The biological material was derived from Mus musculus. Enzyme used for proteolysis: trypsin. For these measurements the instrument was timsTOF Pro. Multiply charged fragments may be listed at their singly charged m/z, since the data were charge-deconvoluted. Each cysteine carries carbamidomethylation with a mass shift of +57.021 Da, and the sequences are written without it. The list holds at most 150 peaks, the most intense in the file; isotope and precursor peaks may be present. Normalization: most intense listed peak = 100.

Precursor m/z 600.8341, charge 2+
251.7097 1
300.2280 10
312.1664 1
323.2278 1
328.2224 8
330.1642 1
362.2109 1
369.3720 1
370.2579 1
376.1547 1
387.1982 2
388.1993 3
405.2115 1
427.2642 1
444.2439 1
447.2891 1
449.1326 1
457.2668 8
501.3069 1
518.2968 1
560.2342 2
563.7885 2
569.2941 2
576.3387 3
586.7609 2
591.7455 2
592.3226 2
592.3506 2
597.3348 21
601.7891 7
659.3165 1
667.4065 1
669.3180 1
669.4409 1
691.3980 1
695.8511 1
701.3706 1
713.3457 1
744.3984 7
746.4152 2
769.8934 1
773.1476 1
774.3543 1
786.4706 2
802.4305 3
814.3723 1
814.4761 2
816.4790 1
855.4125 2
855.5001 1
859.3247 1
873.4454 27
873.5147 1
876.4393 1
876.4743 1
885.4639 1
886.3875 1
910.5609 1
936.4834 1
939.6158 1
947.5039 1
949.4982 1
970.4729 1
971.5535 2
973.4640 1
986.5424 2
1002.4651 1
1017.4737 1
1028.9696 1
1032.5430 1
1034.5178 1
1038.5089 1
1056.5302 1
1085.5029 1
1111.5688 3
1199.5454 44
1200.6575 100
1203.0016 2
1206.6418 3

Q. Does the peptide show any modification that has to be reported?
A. Yes. Reportable: hydroxyisobutyrylation on K1.

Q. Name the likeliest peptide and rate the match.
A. K[hydroxyisobutyryl]IEFPLPDR (prob. 0.90)

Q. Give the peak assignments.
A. a2 300.23; b2 328.22; y3 387.20; b3 457.27; parent-17^2 592.32; y5 597.33; y6 744.40; a6 786.47; b6 814.48; y7 873.45; y8 986.54; parent 1200.66